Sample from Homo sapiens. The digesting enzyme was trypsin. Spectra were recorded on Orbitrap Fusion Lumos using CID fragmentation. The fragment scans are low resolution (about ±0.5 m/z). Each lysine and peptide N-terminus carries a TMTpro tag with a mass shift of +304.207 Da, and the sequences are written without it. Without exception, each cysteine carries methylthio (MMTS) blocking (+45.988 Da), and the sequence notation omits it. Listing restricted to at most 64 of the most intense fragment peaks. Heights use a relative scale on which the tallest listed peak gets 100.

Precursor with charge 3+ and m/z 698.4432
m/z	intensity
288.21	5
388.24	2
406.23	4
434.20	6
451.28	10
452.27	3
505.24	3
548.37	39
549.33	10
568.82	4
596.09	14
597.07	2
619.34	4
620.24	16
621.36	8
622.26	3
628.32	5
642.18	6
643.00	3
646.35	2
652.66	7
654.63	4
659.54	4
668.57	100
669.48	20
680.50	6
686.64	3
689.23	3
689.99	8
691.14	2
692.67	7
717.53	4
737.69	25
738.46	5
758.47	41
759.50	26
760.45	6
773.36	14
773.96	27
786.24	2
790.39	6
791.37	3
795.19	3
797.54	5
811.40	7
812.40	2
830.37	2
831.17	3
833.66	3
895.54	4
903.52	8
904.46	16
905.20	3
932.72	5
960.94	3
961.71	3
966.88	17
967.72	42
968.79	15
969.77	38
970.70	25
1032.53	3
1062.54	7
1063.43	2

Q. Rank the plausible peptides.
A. EADGILKPLPK
Est. probability: 0.99

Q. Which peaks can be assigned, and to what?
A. 668.57 -> b7^2, 758.47 -> y4, 548.37 -> y2, 773.96 -> b9^2, 737.69 -> y8^2, 620.24 -> b3, 596.09 -> y5^2, 451.28 -> y1, 549.33 -> y2 13C, 903.52 -> b6, 621.36 -> b3 13C, 790.39 -> b5, 434.20 -> b1, 406.23 -> a1, 791.37 -> b5 13C, 505.24 -> b2

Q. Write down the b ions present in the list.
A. b1, b2, b3, b5, b6, b7 and b9.

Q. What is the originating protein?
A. Alanine--tRNA ligase, cytoplasmic (AARS1, P49588), residues 225 to 235.

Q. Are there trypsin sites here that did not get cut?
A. Zero.

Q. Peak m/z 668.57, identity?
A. The peak at m/z 668.57 comes from b7^2, that is, the first 7 residues (EADGILK), charge 2+.